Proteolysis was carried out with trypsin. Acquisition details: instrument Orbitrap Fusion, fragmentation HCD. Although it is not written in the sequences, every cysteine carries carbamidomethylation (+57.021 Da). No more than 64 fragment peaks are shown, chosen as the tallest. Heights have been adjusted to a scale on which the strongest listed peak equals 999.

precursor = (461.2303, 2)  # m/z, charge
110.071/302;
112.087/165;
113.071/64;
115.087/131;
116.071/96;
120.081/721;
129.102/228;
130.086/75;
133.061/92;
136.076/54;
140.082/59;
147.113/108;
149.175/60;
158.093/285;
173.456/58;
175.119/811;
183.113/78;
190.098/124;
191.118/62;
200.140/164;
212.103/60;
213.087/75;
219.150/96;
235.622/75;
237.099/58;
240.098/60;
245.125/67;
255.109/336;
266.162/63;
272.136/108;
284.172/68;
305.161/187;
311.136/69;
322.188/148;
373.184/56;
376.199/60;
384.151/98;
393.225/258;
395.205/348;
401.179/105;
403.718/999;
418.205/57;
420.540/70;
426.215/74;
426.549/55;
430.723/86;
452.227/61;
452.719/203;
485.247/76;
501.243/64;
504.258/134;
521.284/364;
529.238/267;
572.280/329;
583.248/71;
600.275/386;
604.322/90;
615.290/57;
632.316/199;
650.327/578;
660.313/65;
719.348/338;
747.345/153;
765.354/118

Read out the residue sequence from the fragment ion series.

The precursor has m/z 461.2303 and charge 2+, which gives a neutral mass of 920.446 Da.

y-ion series, C-terminus onward, starting at 19.018 (water plus a proton):
y1 175.119: +156.101 = R
y2 322.188: +147.069 = F
y3 393.225: +71.037 = A
y4 521.284: +128.059 = Q
y5 650.327: +129.043 = E
MH+ exceeds the last y ion by 271.13, corresponding to a gap that could be D + R

b ions: N-terminus first, starting mass one proton (1.007):
b2 272.136: +271.129 = a gap that could be D + R
b3 401.179: +129.043 = E
b4 529.238: +128.059 = Q
b5 600.275: +71.037 = A
b6 747.345: +147.070 = F
Taking water and the last b ion from MH+ leaves 156.10 = R

Sequence with mass gaps: [271.129 Da]EQAFR.

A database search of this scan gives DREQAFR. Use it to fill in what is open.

271.129 = DR (calculated 271.128)
Its calculated mass is 920.446 Da, and the precursor gives 920.446.

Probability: 99%
Marked peaks: y6(2+) 403.72; y1 175.12; immonium F 120.08; y5 650.33; b5 600.28; y4 521.28; y6-NH3(2+) 395.21; a6 719.35; b2-NH3 255.11; a5 572.28; y1-NH3 158.09; b4 529.24; y3 393.23; prec-NH3(2+) 452.72; y5-H2O 632.32; y2-NH3 305.16; immonium R-NH3 112.09; b6 747.35; y2 322.19; y4-NH3 504.26; b2 272.14; b3 401.18; b3-NH3 384.15; int(REQA) 485.25; b5-NH3 583.25; a4 501.24; prec-H2O(2+) 452.23; y3-NH3 376.20; a3 373.18